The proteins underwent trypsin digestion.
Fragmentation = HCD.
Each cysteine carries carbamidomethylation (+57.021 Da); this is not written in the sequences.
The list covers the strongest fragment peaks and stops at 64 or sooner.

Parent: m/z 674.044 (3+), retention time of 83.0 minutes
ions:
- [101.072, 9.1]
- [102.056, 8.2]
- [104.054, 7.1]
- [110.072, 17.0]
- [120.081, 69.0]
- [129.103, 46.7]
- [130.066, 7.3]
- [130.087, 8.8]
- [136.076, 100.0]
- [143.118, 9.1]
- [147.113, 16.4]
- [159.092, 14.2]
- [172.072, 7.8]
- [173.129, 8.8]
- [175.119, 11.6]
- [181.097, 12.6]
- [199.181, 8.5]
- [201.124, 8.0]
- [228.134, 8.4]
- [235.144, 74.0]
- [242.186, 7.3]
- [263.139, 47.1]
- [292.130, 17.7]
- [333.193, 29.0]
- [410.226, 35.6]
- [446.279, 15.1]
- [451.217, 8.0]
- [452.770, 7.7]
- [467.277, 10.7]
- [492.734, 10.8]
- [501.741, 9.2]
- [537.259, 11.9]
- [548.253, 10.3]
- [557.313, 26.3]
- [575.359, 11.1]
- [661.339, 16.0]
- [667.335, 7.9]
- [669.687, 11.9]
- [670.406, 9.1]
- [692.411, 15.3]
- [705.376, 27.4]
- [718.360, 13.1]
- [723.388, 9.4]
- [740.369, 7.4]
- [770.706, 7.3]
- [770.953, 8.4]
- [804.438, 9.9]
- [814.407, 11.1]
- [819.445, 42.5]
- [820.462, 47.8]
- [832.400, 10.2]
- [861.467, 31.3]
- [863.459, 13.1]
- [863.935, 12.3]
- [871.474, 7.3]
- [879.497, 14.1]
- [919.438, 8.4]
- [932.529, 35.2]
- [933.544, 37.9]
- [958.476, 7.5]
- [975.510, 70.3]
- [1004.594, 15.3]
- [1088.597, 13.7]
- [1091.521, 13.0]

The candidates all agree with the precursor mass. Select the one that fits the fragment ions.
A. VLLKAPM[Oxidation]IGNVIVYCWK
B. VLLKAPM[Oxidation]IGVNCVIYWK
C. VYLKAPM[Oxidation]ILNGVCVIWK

It is C, VYLKAPM[Oxidation]ILNGVCVIWK. Matched b and y ion counts: 2 for A, 2 for B and 15 for C.

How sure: very strong
Peak labels: 147.113 -> y1 +K; 333.193 -> y2 +W; 446.279 -> y3 +I; 705.376 -> y5 +CV; 804.438 -> y6 +V; 861.467 -> y7 +G; 975.510 -> y8 +N; 1088.597 -> y9 +L; 723.388 -> y12++ +PM[Oxidation]I; 879.497 -> y15++ +LKA; 263.139 -> b2 +VY; 575.359 -> b5 +LKA; 819.445 -> b7 +PM[Oxidation]; 410.226 -> b7++; 932.529 -> b8 +I; 129.103 -> y1-H2O; 130.087 -> y1-NH3; 958.476 -> y8-NH3; 235.144 -> a2; 172.072 -> NG internal; 228.134 -> LN internal; 242.186 -> LK internal; 104.054 -> Imm-M; 136.076 -> Imm-Y; 159.092 -> Imm-W